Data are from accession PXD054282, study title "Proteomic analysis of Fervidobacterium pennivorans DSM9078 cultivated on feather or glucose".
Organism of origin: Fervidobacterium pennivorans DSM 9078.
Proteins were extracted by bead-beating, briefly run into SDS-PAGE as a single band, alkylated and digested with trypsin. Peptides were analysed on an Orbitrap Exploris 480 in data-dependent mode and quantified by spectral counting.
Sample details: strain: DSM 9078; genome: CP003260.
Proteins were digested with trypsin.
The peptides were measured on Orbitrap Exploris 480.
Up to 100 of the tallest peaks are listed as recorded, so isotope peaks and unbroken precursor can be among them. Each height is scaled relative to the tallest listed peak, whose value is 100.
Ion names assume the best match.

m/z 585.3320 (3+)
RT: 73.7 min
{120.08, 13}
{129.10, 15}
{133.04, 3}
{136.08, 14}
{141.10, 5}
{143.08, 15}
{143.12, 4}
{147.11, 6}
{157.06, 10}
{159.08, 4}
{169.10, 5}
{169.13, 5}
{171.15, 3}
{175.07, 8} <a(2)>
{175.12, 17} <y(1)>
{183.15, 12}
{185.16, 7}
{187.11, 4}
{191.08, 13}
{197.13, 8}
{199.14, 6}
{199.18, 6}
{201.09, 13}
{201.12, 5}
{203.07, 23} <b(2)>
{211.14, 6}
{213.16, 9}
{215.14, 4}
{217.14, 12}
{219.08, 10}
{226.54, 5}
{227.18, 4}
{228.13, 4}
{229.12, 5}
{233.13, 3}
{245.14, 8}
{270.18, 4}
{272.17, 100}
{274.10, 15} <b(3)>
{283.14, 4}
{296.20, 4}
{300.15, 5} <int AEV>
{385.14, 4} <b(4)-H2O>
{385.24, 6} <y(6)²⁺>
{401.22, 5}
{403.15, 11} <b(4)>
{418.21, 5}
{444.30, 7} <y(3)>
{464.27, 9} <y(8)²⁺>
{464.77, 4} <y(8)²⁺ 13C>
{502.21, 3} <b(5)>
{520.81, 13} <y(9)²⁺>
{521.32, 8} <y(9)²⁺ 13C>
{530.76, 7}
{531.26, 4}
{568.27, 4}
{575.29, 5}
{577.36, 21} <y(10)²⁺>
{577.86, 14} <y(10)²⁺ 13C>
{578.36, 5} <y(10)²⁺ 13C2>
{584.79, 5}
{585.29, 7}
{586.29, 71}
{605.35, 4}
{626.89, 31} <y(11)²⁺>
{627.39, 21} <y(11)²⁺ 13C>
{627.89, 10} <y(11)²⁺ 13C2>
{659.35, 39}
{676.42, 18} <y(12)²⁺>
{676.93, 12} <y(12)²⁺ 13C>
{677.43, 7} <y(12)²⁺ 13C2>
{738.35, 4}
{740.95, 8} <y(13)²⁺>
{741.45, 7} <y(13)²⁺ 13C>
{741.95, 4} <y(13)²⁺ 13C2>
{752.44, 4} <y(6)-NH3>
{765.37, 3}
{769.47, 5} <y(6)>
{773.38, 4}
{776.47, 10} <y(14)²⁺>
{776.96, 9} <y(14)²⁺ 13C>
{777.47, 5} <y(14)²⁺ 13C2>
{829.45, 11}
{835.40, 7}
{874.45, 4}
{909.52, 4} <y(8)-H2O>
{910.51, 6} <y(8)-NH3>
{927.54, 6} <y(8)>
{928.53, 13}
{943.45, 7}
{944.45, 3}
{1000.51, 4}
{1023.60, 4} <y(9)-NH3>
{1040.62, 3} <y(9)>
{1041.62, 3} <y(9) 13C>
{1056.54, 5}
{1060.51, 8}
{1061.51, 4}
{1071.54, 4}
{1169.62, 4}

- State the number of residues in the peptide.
  Length: 16 residues.

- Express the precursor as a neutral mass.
  Mass (neutral) 1752.974 Da, computed as (m/z − 1.00728) × 3.

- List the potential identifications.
  - SDAEVVIIGTPIDLRR (prob. 99%)

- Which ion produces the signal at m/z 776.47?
  The ion y(14)²⁺ accounts for m/z 776.47: the last 14 residues (AEVVIIGTPIDLRR), charge 2+.

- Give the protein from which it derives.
  GTPase (Ferpe_0985, H9UC52), residues 394 to 409.